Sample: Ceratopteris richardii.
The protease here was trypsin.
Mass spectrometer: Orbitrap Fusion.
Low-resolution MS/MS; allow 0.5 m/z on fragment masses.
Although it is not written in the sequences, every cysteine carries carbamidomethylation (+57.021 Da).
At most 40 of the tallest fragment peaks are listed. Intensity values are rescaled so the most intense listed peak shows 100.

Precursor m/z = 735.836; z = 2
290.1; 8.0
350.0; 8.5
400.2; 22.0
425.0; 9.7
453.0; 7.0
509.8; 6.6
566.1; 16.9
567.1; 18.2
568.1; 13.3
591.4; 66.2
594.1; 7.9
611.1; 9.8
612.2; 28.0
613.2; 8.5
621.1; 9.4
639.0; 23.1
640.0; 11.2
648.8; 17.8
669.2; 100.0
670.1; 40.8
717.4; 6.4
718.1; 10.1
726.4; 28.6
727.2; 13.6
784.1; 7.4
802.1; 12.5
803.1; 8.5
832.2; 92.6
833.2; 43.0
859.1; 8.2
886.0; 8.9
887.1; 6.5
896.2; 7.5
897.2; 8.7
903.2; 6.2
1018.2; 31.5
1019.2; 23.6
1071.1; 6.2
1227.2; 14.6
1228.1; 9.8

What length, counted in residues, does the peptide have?
The peptide is 12 residues long.

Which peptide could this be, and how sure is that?
SSDYWYGPDRPK (99%)

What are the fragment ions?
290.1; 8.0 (b3+)
350.0; 8.5 (unassigned)
400.2; 22.0 (y3+)
425.0; 9.7 (a4+)
453.0; 7.0 (b4+)
509.8; 6.6 (y8++)
566.1; 16.9 (unassigned)
567.1; 18.2 (unassigned)
568.1; 13.3 (unassigned)
591.4; 66.2 (y9++)
594.1; 7.9 (y5-H2O+)
611.1; 9.8 (a5+)
612.2; 28.0 (y5+)
613.2; 8.5 (y5+ isotope)
621.1; 9.4 (b5-H2O+)
639.0; 23.1 (b5+)
640.0; 11.2 (b5+ isotope)
648.8; 17.8 (y10++)
669.2; 100.0 (y6+)
670.1; 40.8 (y6+ isotope)
717.4; 6.4 (unassigned)
718.1; 10.1 (unassigned)
726.4; 28.6 (unassigned)
727.2; 13.6 (unassigned)
784.1; 7.4 (b6-H2O+)
802.1; 12.5 (b6+)
803.1; 8.5 (unassigned)
832.2; 92.6 (y7+)
833.2; 43.0 (y7+ isotope)
859.1; 8.2 (b7+)
886.0; 8.9 (unassigned)
887.1; 6.5 (unassigned)
896.2; 7.5 (unassigned)
897.2; 8.7 (unassigned)
903.2; 6.2 (unassigned)
1018.2; 31.5 (y8+)
1019.2; 23.6 (y8+ isotope)
1071.1; 6.2 (b9+)
1227.2; 14.6 (b10+)
1228.1; 9.8 (b10+ isotope)

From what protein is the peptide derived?
Chlorophyll a-b binding protein, chloroplastic (KP509_12G001900, A0A8T2TKL3), residues 36 to 47.

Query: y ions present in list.
y3, y5, y6, y7, y8, y9 and y10.